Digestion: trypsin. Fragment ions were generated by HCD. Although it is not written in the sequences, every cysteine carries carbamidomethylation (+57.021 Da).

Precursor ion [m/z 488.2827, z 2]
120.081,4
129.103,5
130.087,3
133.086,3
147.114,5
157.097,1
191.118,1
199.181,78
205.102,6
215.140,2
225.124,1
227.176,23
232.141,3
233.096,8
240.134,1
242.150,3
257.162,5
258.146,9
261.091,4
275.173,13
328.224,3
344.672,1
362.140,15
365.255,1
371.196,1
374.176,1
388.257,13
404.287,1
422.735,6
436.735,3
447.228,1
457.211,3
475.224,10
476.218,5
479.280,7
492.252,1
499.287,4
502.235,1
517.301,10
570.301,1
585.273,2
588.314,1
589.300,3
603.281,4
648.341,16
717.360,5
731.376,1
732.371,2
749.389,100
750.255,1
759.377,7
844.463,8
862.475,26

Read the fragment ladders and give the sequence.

A neutral mass of 974.551 Da follows from the precursor at m/z 488.2827 with charge 2+.

Here is the y series, read from the C-terminus and starting from water plus a proton (19.018):
y1 147.114: +128.096 = K
y2 275.173: +128.059 = Q
y3 388.257: +113.084 = L/I
y4 517.301: +129.044 = E
y5 648.341: +131.040 = M
y6 749.389: +101.048 = T
y7 862.475: +113.086 = L/I
Step from the final y ion to the whole peptide (MH+): 113.08 = L/I

Start at 1.007 (a proton) and follow the b series from the N-terminus:
b2 227.176: +226.169 = maybe L/I + L/I
b3 328.224: +101.048 = T
b5 588.314: +260.090 = a gap that fits E + M (order open)
Step from the final b ion to the whole peptide (MH+ - H2O): 369.23 = residues not identified by this step

Matched peptide: ILTMELQK. Calculated mass: 974.547 Da. Telling L from I takes more than these masses.

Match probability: 99%
Ion assignments: y1-H2O 129.103 | y1-NH3 130.087 | y1 147.114 | a2 199.181 | TM-CO internal 205.102 | LT internal 215.140 | b2 227.176 | TM internal 233.096 | LQ internal 242.150 | y2-H2O 257.162 | y2-NH3 258.146 | ME internal 261.091 | y2 275.173 | b3 328.224 | TME internal 362.140 | ELQ internal 371.196 | MEL internal 374.176 | y3 388.257 | y7-H2O^2 422.735 | LTME internal 475.224 | parent-H2O^2 479.280 | y4-H2O 499.287 | MELQ internal 502.235 | y4 517.301 | b5-H2O 570.301 | b5 588.314 | y5 648.341 | y6-H2O 731.376 | y6 749.389 | y7-H2O 844.463 | y7 862.475